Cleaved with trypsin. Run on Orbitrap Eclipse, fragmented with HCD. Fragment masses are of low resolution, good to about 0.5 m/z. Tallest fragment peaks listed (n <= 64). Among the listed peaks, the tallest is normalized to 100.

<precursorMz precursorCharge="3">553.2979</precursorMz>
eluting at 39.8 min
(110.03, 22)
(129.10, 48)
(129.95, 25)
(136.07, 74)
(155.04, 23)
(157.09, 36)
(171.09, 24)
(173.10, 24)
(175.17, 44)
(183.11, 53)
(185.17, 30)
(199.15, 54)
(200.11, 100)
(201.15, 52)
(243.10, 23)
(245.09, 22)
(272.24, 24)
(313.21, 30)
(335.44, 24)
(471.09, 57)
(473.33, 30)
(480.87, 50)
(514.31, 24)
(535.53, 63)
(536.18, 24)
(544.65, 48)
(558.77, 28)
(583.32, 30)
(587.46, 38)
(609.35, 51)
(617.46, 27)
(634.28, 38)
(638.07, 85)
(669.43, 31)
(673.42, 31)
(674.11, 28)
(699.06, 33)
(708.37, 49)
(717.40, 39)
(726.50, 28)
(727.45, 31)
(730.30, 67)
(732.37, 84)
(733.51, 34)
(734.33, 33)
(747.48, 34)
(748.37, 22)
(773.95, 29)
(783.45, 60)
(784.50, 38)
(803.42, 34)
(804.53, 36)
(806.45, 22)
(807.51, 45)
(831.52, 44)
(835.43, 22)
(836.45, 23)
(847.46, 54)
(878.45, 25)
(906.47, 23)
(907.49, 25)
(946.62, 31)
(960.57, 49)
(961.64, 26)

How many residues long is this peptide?
16 residues.

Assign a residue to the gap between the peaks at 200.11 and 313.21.
Between the peaks lies a gap of 113.10, matching leucine or isoleucine (L/I), for which the residue mass is 113.08.

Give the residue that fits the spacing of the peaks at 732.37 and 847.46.
The gap comes to 115.09. The residue that fits is aspartate (D), residue mass 115.03.

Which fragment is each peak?
- 175.17: y1
- 536.18: y4
- 732.37: y6
- 847.46: y7
- 960.57: y8
- 480.87: y8^2
- 558.77: y10^2
- 587.46: y11^2
- 638.07: y12^2
- 673.42: y13^2
- 730.30: y14^2
- 200.11: b2
- 313.21: b3
- 674.11: b14^2
- 617.46: y5-H2O
- 514.31: a6
- 110.03: Imm-H
- 733.51: y6 iso1
- 961.64: y8 iso1

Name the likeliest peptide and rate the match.
1. AQIATGGVIDPVHSHR (99%)

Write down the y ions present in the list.
y1, y4, y6, y7, y8, y10, y11, y12, y13 and y14.

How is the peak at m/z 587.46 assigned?
Peak at m/z 587.46, assigned y11^2: the last 11 residues (GGVIDPVHSHR), charge 2+.

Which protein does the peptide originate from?
Plectin (PLEC, Q15149), residues 2945 to 2960 (shared; other genes: 1).